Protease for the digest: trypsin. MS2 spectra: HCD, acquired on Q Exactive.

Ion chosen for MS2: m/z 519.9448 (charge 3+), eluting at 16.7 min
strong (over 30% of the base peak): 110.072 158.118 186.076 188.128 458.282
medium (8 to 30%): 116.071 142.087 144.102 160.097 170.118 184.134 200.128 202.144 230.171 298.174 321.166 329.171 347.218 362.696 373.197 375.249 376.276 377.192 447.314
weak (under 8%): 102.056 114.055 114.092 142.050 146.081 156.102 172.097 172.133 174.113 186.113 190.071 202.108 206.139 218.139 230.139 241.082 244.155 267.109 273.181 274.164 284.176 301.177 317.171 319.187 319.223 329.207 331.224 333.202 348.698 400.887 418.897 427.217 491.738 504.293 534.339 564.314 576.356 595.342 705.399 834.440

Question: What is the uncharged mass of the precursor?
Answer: 1556.813 Da, where the mass equals 3 times (m/z − 1.00728).

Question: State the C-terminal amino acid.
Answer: Lysine, i.e. K.

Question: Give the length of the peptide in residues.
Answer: 8 residues.

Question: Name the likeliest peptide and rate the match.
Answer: [+229.1629]-K[+100.0160]HEEEEAK[+229.1629]
Reliability: 90%

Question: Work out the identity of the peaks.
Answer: 102.056 [immonium E], 110.072 [immonium H], 230.171 [cleaved tag], 298.174 [b2^2+], 362.696 [b3^2+], 376.276 [y1], 427.217 [b4^2+], 447.314 [y2], 458.282 [b1], 491.738 [b5^2+], 576.356 [y3], 595.342 [b2], 705.399 [y4], 834.440 [y5]

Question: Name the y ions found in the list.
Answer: y1, y2, y3, y4 and y5.

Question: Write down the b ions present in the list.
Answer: b1, b2, b3, b4 and b5.

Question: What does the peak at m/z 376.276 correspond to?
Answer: It is y1 at m/z 376.276: the last residue (K), charge 1+.